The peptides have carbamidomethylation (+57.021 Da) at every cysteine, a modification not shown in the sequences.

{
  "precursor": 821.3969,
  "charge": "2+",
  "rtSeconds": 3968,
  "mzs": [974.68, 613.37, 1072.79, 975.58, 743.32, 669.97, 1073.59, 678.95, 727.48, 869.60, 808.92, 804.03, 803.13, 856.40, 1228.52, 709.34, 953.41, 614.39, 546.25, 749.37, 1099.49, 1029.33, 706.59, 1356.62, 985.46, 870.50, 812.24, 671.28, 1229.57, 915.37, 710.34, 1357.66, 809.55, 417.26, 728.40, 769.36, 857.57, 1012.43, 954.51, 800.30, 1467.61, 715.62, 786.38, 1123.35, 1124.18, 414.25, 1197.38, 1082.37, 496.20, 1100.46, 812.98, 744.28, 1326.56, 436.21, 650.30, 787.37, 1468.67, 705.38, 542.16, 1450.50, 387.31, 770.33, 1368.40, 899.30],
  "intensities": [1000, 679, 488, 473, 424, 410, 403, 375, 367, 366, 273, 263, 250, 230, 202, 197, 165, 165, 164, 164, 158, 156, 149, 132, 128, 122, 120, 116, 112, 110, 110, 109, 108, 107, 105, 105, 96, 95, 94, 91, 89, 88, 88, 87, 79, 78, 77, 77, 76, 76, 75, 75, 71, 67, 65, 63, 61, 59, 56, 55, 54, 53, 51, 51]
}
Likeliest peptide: WVQENEENPELVR (99%)
Monoisotopic mass: 1640.7794 Da
Share of listed intensity explained: 42%
Cleavages seen: 9 of 12
Neutral mass: 1640.779 Da
Stretches of unproven order: W1-V2, P9-E10, L11-V12
Assignments: y5 = 613.37, y11-H2O 2+ = 669.97, y11 2+ = 678.95, y6 = 727.48, y7 = 856.40, y10 = 1228.52, y6-H2O = 709.34, y5 13C = 614.39, y9 = 1099.49, b8 = 1029.33, y11 = 1356.62, y8 = 985.46, p-H2O 2+ = 812.24, y10 13C = 1229.57, b7 = 915.37, y11 13C = 1357.66, y6 13C = 728.40, b6-NH3 = 769.36, y7 13C = 857.57, b8-NH3 = 1012.43, b12 = 1467.61, b6 = 786.38, b3 = 414.25, y9 13C = 1100.46, b12 13C = 1468.67, b12-NH3 = 1450.50, y3 = 387.31, b6-NH3 13C = 770.33

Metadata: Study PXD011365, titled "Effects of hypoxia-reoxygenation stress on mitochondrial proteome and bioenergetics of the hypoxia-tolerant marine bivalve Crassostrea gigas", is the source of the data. Organism: Magallana gigas. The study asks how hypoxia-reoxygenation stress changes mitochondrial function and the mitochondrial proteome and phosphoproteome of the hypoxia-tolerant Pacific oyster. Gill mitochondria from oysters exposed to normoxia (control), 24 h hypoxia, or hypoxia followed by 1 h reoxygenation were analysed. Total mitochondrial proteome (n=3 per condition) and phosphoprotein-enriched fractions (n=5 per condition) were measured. Sample details: material: gill mitochondria; extract: phosphoprotein-enriched mitochondrial proteins. Cleaved with trypsin. Method used for fragmentation: CID. Fragment masses are of low resolution, good to about 0.5 m/z.